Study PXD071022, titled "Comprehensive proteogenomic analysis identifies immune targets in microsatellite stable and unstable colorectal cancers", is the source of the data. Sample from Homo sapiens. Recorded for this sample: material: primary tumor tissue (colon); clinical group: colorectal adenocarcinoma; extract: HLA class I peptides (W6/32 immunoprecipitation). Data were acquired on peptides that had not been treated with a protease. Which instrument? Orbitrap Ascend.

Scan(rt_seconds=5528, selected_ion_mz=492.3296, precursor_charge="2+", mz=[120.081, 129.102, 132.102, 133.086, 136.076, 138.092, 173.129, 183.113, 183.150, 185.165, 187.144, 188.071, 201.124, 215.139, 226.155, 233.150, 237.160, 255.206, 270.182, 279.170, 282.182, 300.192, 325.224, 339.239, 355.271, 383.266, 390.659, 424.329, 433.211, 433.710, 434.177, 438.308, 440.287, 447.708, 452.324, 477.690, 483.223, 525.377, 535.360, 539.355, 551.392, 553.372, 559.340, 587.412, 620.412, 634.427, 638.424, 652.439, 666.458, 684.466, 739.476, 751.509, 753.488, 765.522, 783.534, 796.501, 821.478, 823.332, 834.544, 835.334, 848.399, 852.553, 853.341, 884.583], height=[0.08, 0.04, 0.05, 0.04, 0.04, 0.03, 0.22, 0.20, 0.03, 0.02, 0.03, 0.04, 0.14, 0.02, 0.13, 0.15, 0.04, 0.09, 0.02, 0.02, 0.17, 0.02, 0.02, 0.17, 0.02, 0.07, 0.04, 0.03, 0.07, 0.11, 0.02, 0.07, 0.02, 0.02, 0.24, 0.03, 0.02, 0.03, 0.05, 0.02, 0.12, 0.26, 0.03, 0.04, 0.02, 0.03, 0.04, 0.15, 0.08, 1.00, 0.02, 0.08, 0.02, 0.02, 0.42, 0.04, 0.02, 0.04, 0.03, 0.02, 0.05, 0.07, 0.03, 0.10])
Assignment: VTVPKIITI (99%)
Modifications: none | Calculated mass: 982.6427 Da | Error: +2.0 ppm | Matched intensity: 71% | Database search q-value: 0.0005 | From protein: Alpha-2-macroglobulin (A2M, P01023) | Location: 233-241 | Precursor neutral mass: 982.645 Da | Residues the ladder does not order: K5-I6
What each peak is: 132.10: y1, 173.13: a2, 183.11: b2-H2O, 201.12: b2, 215.14: y2-H2O, 226.16: int(PK), 233.15: y2, 282.18: b3-H2O, 300.19: b3, 325.22: int(VPK), 339.24: int(PKI), 355.27: int(KII), 383.27: y7-H2O^2, 438.31: int(VPKI), 452.32: int(PKII), 553.37: int(PKIIT), 587.41: y5, 620.41: b6-H2O, 638.42: b6, 666.46: y6-H2O, 684.47: y6, 751.51: b7, 765.52: y7-H2O, 783.53: y7, 834.54: b8-H2O, 852.55: b8, 884.58: y8